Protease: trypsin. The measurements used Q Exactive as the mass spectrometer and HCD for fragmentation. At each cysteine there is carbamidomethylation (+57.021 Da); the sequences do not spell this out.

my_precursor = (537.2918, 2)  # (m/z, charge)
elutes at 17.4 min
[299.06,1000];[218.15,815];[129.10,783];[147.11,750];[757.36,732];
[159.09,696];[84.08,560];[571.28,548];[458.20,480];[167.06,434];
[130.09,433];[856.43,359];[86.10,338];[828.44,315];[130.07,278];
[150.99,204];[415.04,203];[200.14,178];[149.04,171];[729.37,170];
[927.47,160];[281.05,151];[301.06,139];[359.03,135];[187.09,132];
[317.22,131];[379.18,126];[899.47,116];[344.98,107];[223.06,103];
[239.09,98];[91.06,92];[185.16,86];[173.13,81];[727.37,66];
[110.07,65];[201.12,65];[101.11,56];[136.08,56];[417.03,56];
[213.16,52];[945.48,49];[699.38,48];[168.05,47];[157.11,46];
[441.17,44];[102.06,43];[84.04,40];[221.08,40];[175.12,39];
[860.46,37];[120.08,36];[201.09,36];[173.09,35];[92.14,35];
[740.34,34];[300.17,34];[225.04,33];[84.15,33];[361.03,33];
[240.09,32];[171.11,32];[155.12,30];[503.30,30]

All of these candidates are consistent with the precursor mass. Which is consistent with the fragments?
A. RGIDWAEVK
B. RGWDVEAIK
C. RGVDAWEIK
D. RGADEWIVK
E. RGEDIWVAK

Selected: E, RGEDIWVAK. Matched b and y ions stand at 3 for A, 3 for B, 3 for C, 3 for D and 10 for E.

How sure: firm
Assignments: 218.15 y(2)+, 129.10 y(1)-H2O+, 147.11 y(1)+, 757.36 b(6)+, 159.09 immonium W, 84.08 immonium K-NH3, 571.28 b(5)+, 458.20 b(4)+, 130.09 y(1)-NH3+, 856.43 b(7)+, 86.10 immonium L/I, 828.44 a(7)+, 200.14 y(2)-H2O+, 729.37 a(6)+, 927.47 b(8)+, 317.22 y(3)+, 379.18 b(6)++, 899.47 a(8)+, 201.12 y(2)-NH3+, 101.11 immonium K, 441.17 b(4)-NH3+, 102.06 immonium E, 84.04 immonium E-H2O, 740.34 b(6)-NH3+, 300.17 internal-IW, 171.11 internal-VA, 503.30 y(4)+